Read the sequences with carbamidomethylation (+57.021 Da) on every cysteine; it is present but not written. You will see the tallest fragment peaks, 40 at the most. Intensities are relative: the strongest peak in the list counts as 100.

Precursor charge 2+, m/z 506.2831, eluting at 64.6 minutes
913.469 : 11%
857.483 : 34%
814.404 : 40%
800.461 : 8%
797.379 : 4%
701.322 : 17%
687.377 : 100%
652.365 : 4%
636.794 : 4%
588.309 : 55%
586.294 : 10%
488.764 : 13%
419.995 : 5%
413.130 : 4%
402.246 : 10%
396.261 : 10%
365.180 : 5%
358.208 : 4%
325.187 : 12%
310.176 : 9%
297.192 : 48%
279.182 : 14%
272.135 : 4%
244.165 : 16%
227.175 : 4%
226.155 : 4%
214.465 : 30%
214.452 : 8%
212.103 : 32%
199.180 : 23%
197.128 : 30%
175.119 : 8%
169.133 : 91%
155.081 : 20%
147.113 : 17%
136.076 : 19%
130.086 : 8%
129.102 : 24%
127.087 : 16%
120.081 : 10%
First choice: GPGIVGEINR - 99%
PTMs: none
Molecular formula: C43H74N14O14
Calculated monoisotopic mass: 1010.5509 Da
Error: +0.7 ppm
Cleavages seen: 6 of 9
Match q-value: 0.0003
Measured neutral mass: 1010.552 Da
Fragment annotation: 175.119 y1, 402.246 y3, 588.309 y5, 687.377 y6, 800.461 y7, 857.483 y8, 155.081 b2, 212.103 b3, 325.187 b4, 272.135 y2-17, 127.087 a2, 297.192 a4

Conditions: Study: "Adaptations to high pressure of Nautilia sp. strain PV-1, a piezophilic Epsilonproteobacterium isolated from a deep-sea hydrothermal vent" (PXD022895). The sample was obtained from Nautilia sp. PV-1. Digestion was done with trypsin. MS used: Q Exactive HF.